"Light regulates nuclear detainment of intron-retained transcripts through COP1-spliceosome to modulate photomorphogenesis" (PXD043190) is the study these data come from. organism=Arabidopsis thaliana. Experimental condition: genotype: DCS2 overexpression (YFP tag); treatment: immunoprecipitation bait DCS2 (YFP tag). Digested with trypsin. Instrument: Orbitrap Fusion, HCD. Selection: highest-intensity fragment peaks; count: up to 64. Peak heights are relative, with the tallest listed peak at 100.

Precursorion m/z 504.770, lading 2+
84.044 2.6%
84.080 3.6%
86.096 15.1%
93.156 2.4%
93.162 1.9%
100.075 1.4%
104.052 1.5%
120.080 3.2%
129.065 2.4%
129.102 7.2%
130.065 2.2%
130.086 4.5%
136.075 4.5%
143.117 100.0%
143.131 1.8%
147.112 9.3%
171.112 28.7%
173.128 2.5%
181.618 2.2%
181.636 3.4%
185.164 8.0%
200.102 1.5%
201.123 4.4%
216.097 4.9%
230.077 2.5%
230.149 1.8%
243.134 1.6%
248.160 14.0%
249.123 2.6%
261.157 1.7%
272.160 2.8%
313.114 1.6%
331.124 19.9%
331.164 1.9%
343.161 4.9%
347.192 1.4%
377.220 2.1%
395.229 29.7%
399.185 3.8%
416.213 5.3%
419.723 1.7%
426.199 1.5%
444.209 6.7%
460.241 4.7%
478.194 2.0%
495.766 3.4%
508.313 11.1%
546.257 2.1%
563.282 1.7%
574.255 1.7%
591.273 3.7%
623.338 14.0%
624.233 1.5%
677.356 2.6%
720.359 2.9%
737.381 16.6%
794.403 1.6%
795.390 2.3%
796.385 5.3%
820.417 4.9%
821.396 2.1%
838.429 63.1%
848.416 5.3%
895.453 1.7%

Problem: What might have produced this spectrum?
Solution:
  AVTNDIFTK (99%)

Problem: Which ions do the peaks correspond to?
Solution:
84.080  immonium K-NH3
86.096  immonium L/I
120.080  immonium F
129.102  y(1)-H2O
130.086  y(1)-NH3
143.117  a(2)
147.112  y(1)
171.112  b(2)
173.128  int(VT-CO)
201.123  int(VT)
216.097  int(TN)
230.077  int(ND)
230.149  y(2)-H2O
248.160  y(2)
249.123  int(FT)
261.157  int(IF)
272.160  b(3)
313.114  int(TND-H2O)
331.124  int(TND)
343.161  int(NDI)
377.220  y(3)-H2O
395.229  y(3)
419.723  y(7)^2+
444.209  int(TNDI)
495.766  p-H2O^2+
508.313  y(4)
623.338  y(5)
720.359  y(6)-NH3
737.381  y(6)
820.417  y(7)-H2O
821.396  y(7)-NH3
838.429  y(7)

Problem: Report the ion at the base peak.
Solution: m/z 143.117 is identified as a(2), representing the first 2 residues (AV), charge 1+, minus CO.